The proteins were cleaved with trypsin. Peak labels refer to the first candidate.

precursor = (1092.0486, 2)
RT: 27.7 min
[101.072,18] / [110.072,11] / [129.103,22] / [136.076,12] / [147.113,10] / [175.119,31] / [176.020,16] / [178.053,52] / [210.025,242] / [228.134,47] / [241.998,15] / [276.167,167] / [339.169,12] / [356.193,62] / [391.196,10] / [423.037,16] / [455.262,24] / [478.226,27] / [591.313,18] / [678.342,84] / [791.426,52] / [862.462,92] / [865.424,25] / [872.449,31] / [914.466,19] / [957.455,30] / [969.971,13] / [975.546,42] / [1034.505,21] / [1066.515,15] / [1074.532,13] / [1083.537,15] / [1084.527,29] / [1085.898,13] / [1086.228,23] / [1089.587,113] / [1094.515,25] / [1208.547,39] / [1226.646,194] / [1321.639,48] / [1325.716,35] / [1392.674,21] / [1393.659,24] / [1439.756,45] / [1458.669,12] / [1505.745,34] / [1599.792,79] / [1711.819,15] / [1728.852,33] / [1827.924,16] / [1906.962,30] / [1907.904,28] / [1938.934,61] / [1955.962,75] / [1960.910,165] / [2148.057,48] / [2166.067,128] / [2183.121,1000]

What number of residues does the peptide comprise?
Its length is 19 residues.

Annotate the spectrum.
| m/z | ion |
|---|---|
| 175.119 | y1 +R |
| 276.167 | y2 +T |
| 391.196 | y3 +D |
| 478.226 | y4 +S |
| 591.313 | y5 +L |
| 678.342 | y6 +S |
| 791.426 | y7 +L |
| 862.462 | y8 +A |
| 975.546 | y9 +L |
| 1089.587 | y10 +N |
| 1226.646 | y11 +H |
| 1325.716 | y12 +V |
| 1439.756 | y13 +N |
| 1599.792 | y14 +C[Carbamidomethyl] |
| 1728.852 | y15 +E |
| 1827.924 | y16 +V |
| 914.466 | y16 2+ |
| 1955.962 | y17 +Q |
| 228.134 | b2 +VQ |
| 356.193 | b3 +Q |
| 455.262 | b4 +V |
| 957.455 | b8 |
| 1094.515 | b9 +H |
| 1208.547 | b10 +N |
| 1321.639 | b11 +L |
| 1392.674 | b12 +A |
| 1505.745 | b13 +L |
| 1907.904 | b17 |
| 1711.819 | y15-NH3 |
| 1938.934 | y17-NH3 |
| 969.971 | y17-NH3 2+ |
| 339.169 | b3-NH3 |
| 1066.515 | a9 |
| 1083.537 | p-NH3 2+ |
| 101.072 | Q immonium |
| 110.072 | H immonium |

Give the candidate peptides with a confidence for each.
VQQVEC[Carbamidomethyl]NVHNLALSLSDTR
Conf.: 99%

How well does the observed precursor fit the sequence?
The calculated m/z is 1092.0473, so the error is +1.2 ppm.

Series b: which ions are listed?
b2, b3, b4, b8, b9, b10, b11, b12, b13 and b17.

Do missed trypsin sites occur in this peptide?
Zero.